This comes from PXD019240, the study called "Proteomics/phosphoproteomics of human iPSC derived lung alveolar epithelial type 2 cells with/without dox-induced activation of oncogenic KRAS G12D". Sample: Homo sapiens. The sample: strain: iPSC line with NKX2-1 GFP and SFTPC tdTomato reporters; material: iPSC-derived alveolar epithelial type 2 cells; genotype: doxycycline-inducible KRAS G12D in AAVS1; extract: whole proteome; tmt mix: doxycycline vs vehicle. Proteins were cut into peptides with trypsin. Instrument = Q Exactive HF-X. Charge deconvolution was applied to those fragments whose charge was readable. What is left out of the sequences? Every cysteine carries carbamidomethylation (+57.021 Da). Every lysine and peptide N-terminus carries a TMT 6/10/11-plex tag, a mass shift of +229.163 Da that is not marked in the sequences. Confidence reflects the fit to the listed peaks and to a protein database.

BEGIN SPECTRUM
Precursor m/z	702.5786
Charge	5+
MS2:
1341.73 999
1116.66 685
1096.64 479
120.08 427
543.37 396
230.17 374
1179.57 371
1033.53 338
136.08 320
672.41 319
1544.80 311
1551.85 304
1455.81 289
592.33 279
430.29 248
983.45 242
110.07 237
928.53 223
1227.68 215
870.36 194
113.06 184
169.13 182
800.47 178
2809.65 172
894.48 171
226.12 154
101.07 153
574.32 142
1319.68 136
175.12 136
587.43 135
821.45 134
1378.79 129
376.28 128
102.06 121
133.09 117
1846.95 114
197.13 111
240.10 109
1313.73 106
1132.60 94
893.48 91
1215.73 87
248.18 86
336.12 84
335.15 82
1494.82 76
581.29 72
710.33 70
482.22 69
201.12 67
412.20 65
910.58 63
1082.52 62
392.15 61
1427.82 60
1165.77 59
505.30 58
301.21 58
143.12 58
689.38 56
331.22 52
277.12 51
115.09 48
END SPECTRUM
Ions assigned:
175.12,y1
1116.66,y8
1215.73,y9
1378.79,y10
587.43,b1
910.58,b4
1096.64,b6
1227.68,b7
1341.73,b8
1132.60,y18-H2O 2+
1313.73,a8
336.12,internal-GDY
392.15,internal-FED
102.06,immonium E
120.08,immonium F
136.08,immonium Y
230.17,tag ion
Top hit: KPPEADMNIFEDIGDYVPSTTKTPR
Reliability: 90%
Could also be: none close
Modifications: only the fixed ones; Calculated monoisotopic mass: 3507.8528 Da; Precursor error: +1.1 ppm; Intensity explained: 39%; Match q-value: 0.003; Source protein: Protein Red (IK, Q13123); Location: 310-334; Taxon: Homo sapiens; Observed mass: 3507.857 Da